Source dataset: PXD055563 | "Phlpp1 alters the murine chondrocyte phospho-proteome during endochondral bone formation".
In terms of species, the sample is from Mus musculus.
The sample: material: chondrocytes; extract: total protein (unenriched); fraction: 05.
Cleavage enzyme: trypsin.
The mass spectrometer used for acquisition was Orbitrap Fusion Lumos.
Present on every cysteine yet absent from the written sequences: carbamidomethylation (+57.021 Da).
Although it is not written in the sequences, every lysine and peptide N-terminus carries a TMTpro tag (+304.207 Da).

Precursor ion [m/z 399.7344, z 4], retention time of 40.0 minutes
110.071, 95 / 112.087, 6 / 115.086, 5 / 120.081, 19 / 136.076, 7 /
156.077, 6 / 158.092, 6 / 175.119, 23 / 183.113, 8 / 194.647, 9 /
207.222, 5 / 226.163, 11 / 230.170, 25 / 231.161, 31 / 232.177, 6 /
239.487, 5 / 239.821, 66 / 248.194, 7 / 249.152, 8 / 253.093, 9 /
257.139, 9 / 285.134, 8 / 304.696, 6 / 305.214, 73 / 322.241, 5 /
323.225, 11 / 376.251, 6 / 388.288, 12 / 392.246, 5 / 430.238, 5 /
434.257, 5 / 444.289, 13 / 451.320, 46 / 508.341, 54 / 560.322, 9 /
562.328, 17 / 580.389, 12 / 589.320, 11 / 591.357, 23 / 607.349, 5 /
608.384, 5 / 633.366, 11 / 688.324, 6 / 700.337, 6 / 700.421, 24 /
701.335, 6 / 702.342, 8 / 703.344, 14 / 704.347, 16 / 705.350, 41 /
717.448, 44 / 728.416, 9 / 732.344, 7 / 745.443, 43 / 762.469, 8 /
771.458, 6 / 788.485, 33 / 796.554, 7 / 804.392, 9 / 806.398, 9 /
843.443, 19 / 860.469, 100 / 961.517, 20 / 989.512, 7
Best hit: RFHDEVGK
Probability: 0.99
Close rivals: none found
Formula: C59[13C]14H116N16[15N]4O19 | Calculated mass: 1594.9077 Da | Error: +0.5 ppm | Explained intensity: 57% | Bonds covered: 7 of 7 | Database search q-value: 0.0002 | Neutral mass: 1594.908 Da | Order not fixed by the main ion series: none
Fragment ions: y1 = 451.320, y1++ = 226.163, y2 = 508.341, b1++ = 231.161, b2 = 608.384, b2++ = 304.696, b3 = 745.443, b3+++ = 249.152, b4 = 860.469, b5 = 989.512, b2-NH3 = 591.357, b3-NH3 = 728.416, b4-NH3 = 843.443, a2 = 580.389, a3 = 717.448, a5 = 961.517, int HD = 253.093, int FH-CO = 257.139, int FH = 285.134, imm H = 110.071, imm R-NH3 = 112.087, imm F = 120.081, intact tag = 305.214